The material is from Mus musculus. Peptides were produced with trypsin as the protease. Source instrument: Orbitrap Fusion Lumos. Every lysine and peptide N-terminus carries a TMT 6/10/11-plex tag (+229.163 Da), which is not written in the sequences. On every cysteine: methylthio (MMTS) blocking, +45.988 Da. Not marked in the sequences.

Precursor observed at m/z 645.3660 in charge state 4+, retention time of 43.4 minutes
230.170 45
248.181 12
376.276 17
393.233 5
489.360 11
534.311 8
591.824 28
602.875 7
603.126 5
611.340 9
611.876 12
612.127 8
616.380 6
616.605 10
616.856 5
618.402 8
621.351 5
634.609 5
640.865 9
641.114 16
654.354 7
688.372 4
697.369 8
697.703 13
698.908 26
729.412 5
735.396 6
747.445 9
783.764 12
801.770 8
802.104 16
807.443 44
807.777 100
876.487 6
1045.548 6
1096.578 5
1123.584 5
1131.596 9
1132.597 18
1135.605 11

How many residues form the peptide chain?
13 residues.

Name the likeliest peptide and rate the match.
YSTKEDKYEEEIK (firm)

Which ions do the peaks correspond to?
230.17 (intact tag); 376.28 (y1); 393.23 (b1); 489.36 (y2); 534.31 (b5^2); 591.82 (b6^2); 611.34 (b9^3); 618.40 (y3); 640.87 (p-18^4); 641.11 (p-17^4); 654.35 (b10^3); 697.37 (b11^3); 697.70 (b11^3 13C); 698.91 (y7^2); 729.41 (y12^3); 747.45 (y4); 876.49 (y5); 1045.55 (b11^2)

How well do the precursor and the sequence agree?
By calculation the m/z is 645.3660, which means an error of 0.0 ppm.

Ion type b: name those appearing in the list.
b1, b5, b6, b9, b10 and b11.

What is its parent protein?
Tropomyosin beta chain (Tpm2, P58774), residues 214 to 226.